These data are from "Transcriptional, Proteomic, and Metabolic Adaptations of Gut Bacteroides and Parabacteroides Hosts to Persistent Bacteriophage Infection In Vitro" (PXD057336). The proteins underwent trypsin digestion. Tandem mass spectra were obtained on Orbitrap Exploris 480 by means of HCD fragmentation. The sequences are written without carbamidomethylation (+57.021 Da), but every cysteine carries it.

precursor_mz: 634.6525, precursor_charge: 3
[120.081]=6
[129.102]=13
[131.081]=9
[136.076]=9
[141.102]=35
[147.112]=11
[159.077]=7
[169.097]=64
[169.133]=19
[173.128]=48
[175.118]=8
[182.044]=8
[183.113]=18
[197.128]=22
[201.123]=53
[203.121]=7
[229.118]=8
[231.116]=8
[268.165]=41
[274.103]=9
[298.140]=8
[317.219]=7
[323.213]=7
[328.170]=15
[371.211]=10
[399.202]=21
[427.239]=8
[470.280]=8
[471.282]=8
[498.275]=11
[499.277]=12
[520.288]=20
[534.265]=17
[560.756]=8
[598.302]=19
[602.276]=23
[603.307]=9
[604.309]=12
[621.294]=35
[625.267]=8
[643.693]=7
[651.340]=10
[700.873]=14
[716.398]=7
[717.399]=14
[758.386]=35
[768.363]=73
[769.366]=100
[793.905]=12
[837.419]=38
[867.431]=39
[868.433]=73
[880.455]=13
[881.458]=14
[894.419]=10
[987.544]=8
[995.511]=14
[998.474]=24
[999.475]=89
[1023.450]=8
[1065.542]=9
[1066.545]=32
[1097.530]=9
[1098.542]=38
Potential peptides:
1) EVSADVENAGKQEIDGLK | probable, 90%
Modifications: none | Elemental formula: C79H132N22O32 | Theoretical neutral mass: 1900.9378 Da | Intensity explained: 16% | Order not fixed by the main ion series: E1-V2, E7-A9, G10-D15, G16-L17
Assignments:
| m/z | ion |
|---|---|
| 201.123 | a2 |
| 837.419 | y16²⁺ |
| 758.386 | y14²⁺ |
| 700.873 | y13²⁺ |
| 129.102 | y1-H2O |
| 793.905 | y15²⁺ |
| 147.112 | y1 |
| 651.340 | y12²⁺ |
| 298.140 | b3-H2O |
| 229.118 | b2 |
| 987.544 | y9 |
| 317.219 | y3 |
Another precursor seems to contribute: APVMVFSGTNSR/2 at m/z 633.32, with b2 169.097, y1 175.118, b3 268.165, b5 498.275, y5 534.265, y6 621.294, y7 768.363, y8 867.431, y9 998.474